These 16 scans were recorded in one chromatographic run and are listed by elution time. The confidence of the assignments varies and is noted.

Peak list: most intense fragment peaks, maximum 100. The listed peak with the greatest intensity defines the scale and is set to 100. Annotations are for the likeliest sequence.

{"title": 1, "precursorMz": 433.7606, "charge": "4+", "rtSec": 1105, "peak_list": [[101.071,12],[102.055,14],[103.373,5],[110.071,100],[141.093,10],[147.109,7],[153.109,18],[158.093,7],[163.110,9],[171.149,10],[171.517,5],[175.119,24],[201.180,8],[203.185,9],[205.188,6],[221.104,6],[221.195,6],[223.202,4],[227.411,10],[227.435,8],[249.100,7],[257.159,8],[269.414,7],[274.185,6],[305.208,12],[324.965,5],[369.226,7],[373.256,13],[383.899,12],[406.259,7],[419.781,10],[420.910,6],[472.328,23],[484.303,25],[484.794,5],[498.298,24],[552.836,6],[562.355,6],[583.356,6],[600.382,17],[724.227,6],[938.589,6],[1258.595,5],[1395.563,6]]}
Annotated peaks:
175.119,y1+ +R
274.185,y2+ +V
373.256,y3+ +V
472.328,y4+ +V
600.382,y5+ +Q
369.226,y6++ +H
498.298,b3++ +(itraq8)-EK(itraq8)E
420.910,b5+++ +HQ
158.093,y1-NH3+
257.159,y2-NH3+
583.356,y5-NH3+
406.259,a1+
101.071,immonium Q
102.055,immonium E
110.071,immonium H
Proposed peptide: (itraq8)-EK(itraq8)EHQVVVR
Reliability: 95%
PTMs: an iTRAQ 8-plex tag on the N-terminus and an iTRAQ 8-plex tag on K2
Calculated mass: 1731.0253 Da
Share of listed intensity explained: 53%
Bond coverage: 6 of 8

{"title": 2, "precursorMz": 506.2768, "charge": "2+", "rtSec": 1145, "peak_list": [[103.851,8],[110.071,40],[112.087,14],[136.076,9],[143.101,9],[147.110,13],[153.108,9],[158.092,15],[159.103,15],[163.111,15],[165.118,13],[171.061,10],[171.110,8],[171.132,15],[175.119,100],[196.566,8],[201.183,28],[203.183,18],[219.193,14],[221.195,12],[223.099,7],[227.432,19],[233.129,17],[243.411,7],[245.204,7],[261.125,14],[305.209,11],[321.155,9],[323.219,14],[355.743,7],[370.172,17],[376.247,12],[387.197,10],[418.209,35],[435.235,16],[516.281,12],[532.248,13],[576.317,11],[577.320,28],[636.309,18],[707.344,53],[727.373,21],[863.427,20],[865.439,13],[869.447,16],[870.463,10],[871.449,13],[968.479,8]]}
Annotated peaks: no ion series assigned
Proposed peptide: unassigned

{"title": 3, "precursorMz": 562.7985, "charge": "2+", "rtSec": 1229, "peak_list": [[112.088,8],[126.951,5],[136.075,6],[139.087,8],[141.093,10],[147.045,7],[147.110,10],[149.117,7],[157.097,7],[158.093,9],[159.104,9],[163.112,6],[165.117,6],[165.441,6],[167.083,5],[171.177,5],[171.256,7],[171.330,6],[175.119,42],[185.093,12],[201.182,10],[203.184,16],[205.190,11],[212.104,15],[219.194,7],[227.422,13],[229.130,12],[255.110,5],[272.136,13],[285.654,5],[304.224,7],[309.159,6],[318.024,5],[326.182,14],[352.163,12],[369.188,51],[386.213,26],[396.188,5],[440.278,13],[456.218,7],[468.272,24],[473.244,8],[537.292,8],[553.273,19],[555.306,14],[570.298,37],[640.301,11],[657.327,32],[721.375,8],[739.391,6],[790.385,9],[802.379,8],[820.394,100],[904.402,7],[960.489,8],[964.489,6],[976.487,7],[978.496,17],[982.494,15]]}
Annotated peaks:
175.119,y1+ +R
386.213,y3+ +PN
473.244,y4+ +S
570.298,y5+ +P
285.654,y5++
657.327,y6+ +S
468.272,b1+ +(itraq8)-Y
555.306,b2+ +S
739.391,b4+ +PS
158.093,y1-NH3+
272.136,y2-NH3+
369.188,y3-NH3+
456.218,y4-NH3+
553.273,y5-NH3+
640.301,y6-NH3+
537.292,b2-H2O+
721.375,b4-H2O+
440.278,a1+
157.097,internal SP-CO
167.083,internal SP-H2O
185.093,internal SP
212.104,internal PN
396.188,internal PSPN
112.088,immonium R-NH3
136.075,immonium Y
Proposed peptide: (itraq8)-YSPSPNR
Reliability: 80%
Close rivals: anything else [20%]

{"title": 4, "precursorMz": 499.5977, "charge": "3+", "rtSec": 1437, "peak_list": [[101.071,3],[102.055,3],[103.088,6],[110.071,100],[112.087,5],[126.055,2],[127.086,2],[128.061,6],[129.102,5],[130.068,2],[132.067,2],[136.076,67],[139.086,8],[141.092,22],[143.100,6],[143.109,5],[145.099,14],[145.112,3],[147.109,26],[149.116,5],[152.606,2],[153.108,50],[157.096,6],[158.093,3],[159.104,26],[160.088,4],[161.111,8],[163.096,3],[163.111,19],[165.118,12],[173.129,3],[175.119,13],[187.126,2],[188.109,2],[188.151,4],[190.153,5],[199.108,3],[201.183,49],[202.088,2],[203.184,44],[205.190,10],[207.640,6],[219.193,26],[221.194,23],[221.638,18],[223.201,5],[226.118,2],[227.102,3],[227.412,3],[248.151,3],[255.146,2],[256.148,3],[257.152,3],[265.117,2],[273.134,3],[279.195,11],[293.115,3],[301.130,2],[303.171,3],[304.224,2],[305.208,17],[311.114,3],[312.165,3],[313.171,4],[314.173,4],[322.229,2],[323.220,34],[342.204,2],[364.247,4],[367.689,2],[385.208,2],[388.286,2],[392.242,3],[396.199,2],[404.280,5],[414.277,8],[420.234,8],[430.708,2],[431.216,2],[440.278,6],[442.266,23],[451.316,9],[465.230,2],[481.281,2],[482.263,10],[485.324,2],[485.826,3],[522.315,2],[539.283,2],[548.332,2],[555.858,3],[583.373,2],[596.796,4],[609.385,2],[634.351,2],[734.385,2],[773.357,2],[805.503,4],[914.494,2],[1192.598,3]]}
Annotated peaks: no ion series assigned
Proposed peptide: no peptide assigned

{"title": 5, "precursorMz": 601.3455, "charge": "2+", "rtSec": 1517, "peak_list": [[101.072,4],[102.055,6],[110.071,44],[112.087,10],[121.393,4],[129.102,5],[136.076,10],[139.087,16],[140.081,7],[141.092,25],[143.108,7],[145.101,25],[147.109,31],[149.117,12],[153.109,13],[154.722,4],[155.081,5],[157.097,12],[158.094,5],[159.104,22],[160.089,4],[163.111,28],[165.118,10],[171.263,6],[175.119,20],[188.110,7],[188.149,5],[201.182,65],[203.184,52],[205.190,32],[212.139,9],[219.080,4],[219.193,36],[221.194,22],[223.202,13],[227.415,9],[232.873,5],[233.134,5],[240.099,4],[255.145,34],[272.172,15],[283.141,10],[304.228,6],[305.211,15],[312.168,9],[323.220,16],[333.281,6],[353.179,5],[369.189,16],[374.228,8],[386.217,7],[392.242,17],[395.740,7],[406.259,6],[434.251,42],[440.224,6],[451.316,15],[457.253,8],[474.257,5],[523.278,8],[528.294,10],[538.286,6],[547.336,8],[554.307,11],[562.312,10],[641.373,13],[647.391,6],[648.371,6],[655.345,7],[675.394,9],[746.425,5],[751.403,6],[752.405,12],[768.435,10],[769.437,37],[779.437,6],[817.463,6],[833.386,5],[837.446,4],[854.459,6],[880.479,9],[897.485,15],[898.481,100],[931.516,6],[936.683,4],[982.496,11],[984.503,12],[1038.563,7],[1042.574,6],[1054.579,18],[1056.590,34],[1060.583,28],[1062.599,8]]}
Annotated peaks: no ion series assigned
Proposed peptide: unidentified

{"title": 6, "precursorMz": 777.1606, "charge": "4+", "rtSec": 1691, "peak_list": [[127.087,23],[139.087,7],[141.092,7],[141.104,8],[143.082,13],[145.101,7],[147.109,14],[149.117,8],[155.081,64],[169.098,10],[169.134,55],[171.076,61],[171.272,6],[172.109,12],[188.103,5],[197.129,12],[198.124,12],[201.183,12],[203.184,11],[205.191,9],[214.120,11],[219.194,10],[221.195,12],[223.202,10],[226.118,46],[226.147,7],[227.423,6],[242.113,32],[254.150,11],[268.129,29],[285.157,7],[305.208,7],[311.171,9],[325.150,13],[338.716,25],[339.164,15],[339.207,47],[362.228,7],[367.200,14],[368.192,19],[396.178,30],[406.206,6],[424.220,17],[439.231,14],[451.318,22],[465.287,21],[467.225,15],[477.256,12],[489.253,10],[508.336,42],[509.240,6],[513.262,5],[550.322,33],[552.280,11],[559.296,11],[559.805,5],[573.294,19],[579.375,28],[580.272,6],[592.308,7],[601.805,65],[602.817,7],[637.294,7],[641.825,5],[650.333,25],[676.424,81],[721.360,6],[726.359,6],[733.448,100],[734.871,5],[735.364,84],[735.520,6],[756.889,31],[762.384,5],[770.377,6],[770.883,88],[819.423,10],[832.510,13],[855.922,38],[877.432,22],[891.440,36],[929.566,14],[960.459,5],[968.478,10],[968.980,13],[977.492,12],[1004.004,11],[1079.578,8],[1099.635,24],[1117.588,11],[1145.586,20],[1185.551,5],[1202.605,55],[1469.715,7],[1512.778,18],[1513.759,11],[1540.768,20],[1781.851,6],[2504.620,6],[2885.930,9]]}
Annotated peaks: no ion series assigned
Proposed peptide: no reliable match

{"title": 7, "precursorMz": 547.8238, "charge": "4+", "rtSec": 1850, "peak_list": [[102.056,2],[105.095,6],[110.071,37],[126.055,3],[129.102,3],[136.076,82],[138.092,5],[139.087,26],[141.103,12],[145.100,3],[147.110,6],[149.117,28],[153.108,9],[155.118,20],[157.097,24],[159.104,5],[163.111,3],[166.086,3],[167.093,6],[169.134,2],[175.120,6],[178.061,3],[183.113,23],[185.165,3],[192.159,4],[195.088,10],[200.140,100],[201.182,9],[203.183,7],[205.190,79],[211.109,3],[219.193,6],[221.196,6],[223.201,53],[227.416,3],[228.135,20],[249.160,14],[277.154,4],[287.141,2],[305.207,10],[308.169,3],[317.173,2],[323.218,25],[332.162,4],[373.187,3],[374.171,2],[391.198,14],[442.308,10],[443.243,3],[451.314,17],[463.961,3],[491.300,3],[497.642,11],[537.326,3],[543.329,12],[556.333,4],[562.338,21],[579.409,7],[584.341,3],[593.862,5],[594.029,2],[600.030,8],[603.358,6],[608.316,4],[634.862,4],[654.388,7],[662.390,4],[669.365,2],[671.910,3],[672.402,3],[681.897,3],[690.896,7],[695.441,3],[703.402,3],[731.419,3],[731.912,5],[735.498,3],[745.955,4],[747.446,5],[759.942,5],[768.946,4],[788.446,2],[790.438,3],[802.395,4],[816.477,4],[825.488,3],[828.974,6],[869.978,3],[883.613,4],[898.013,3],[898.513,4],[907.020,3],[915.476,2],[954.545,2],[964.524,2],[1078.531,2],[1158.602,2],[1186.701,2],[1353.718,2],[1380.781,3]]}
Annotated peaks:
451.314,y1+ +K(itraq8)
883.613,y2+ +K(itraq8)
442.308,y2++
543.329,y4++ +SD
1186.701,y5+ +T
593.862,y5++
662.390,y6++ +H
1380.781,y7+ +G
690.896,y7++
747.446,y8++ +L
828.974,y9++ +Y
681.897,y7-H2O++
308.169,internal LGH
110.071,immonium H
136.076,immonium Y
Proposed peptide: (itraq8)-NLYLGHTSDK(itraq8)K(itraq8)
Reliability: 75%
Close rivals: anything else [25%]

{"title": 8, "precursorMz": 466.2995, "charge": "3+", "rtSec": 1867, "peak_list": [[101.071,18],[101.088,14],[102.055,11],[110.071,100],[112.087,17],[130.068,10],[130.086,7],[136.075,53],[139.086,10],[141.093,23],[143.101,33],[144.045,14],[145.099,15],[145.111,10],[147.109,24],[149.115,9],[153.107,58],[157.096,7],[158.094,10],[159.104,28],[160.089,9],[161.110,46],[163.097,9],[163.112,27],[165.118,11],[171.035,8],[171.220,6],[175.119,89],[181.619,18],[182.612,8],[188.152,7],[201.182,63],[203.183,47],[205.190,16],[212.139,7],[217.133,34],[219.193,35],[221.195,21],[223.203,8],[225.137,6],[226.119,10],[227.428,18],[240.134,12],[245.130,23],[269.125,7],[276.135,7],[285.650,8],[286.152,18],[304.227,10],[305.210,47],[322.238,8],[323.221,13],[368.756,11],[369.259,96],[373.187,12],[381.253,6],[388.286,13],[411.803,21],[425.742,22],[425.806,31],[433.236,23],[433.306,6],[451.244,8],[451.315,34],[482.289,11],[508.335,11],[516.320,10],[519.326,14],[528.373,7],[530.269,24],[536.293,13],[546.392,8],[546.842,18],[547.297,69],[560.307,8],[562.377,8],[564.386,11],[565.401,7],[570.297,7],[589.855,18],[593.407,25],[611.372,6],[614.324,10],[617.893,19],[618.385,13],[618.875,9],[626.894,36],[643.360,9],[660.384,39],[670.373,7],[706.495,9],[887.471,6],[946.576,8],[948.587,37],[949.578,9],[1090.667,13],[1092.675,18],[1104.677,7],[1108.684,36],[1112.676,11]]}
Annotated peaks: no ion series assigned
Proposed peptide: no peptide assigned

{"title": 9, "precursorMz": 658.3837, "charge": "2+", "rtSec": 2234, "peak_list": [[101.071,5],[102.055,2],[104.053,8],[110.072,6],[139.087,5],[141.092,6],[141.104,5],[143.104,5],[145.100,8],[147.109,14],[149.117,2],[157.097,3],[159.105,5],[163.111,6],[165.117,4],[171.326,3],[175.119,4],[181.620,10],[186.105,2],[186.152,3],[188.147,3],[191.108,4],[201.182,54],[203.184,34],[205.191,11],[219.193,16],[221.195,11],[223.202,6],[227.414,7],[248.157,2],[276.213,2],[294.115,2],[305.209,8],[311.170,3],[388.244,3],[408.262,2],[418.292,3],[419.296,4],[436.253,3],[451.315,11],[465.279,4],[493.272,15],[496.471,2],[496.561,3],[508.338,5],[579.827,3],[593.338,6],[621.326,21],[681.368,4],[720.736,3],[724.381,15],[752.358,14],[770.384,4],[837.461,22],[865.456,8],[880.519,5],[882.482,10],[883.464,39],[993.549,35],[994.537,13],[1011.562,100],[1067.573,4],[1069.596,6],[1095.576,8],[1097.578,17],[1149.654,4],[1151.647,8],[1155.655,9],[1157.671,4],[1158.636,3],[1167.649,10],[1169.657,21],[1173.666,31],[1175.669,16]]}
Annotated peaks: no ion series assigned
Proposed peptide: no peptide assigned

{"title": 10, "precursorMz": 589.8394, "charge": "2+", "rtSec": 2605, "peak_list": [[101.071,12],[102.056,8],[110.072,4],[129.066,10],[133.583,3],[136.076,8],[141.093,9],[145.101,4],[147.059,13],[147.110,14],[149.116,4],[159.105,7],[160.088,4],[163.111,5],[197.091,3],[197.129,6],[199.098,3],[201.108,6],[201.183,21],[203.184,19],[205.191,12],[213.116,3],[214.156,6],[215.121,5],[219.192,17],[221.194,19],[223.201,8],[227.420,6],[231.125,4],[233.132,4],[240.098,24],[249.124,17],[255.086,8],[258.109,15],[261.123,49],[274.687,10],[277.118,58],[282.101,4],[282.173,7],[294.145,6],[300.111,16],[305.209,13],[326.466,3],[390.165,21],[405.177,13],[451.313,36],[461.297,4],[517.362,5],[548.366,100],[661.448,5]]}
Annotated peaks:
451.313,y1+ +K(itraq8)
548.366,y2+ +P
661.448,y3+ +I
261.123,b2+ +(ac)-AF
390.165,b3+ +E
233.132,a2+
405.177,internal FEQ
101.071,immonium Q
102.056,immonium E
305.209,tag ion
Proposed peptide: (ac)-AFEQIPK(itraq8)
Reliability: 70%
Close rivals: anything else [30%]

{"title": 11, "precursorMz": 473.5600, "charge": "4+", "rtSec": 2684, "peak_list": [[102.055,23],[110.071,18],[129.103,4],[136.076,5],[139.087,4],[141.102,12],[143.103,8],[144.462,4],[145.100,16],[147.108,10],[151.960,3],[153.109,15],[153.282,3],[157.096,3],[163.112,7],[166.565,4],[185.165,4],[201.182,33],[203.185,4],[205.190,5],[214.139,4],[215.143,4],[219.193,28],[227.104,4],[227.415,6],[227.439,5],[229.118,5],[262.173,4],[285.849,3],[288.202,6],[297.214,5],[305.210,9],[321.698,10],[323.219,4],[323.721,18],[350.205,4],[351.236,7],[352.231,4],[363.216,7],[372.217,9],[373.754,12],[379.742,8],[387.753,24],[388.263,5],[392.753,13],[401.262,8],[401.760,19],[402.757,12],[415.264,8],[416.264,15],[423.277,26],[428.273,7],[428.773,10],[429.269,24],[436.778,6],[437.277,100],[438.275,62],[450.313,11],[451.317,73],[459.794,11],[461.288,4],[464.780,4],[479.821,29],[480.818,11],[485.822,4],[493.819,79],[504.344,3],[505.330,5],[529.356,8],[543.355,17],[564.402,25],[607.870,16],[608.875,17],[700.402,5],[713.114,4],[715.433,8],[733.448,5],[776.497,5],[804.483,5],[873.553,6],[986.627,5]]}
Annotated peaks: no ion series assigned
Proposed peptide: unknown

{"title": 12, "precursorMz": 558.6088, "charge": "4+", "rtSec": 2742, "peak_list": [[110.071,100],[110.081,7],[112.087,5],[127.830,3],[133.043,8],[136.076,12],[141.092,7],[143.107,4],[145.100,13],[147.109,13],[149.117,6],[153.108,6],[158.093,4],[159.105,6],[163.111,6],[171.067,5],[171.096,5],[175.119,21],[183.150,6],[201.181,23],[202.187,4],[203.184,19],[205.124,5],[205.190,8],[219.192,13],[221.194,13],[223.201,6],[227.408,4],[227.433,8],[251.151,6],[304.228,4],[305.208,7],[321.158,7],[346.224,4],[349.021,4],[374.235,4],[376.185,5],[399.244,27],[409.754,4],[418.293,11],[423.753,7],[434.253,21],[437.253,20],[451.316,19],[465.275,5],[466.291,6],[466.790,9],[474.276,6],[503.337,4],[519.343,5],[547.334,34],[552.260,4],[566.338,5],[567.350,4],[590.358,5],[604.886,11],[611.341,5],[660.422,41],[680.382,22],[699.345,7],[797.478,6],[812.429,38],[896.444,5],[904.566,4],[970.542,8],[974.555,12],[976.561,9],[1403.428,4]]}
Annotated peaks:
451.316,y1+ +K(itraq8)
566.338,y2+ +D
604.886,y5++ +PIK(itraq8)
434.253,b1+ +(itraq8)-E
547.334,b2+ +L
660.422,b3+ +I
797.478,b4+ +H
399.244,b4++
519.343,a2+
110.071,immonium H
Proposed peptide: (itraq8)-ELIHLLPIK(itraq8)DK(itraq8)
Reliability: 85%
Close rivals: anything else [15%]
PTMs: an iTRAQ 8-plex tag on the N-terminus, an iTRAQ 8-plex tag on K9 and an iTRAQ 8-plex tag on K11
Calculated mass: 2230.4181 Da
Share of listed intensity explained: 36%
Bond coverage: 7 of 10

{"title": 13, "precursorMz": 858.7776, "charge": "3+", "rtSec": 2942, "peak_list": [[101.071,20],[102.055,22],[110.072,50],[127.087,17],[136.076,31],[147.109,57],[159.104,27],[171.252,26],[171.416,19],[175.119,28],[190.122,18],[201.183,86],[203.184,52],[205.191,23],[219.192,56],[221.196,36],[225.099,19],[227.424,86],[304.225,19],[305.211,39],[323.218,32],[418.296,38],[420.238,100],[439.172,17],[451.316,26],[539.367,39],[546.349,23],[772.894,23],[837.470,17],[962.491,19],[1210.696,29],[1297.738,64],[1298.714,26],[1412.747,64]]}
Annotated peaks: no ion series assigned
Proposed peptide: none found

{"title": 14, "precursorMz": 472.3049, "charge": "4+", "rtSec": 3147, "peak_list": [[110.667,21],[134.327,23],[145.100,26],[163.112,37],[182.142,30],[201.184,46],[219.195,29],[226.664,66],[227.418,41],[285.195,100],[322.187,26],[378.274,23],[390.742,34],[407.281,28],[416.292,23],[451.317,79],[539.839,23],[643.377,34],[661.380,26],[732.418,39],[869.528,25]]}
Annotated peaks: no ion series assigned
Proposed peptide: none found

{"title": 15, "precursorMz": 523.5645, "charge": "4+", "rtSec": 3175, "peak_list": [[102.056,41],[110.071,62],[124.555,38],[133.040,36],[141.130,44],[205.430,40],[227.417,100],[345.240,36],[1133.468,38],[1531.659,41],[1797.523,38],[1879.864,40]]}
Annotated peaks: no ion series assigned
Proposed peptide: none found

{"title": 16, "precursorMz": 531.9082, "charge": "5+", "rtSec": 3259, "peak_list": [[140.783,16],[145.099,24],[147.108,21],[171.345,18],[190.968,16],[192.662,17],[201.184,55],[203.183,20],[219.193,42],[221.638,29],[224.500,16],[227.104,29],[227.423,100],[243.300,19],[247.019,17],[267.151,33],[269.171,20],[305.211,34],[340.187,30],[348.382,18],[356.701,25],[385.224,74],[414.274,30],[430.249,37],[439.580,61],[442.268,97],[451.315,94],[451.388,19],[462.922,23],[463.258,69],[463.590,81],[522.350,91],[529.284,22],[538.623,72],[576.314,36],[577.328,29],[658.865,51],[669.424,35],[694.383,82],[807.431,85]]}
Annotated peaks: no ion series assigned
Proposed peptide: no confident match

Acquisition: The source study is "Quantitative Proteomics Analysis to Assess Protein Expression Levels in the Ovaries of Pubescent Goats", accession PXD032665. The material is from Capra hircus. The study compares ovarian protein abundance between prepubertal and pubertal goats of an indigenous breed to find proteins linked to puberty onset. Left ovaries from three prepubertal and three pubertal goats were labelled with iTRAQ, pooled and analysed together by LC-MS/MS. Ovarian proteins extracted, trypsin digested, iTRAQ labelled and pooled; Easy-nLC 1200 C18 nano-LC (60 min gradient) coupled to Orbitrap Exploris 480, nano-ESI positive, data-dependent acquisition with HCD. Recorded for this sample: strain: Anhui white goat; material: ovary; itraq mix: prepubertal and pubertal ovaries. Digested with trypsin.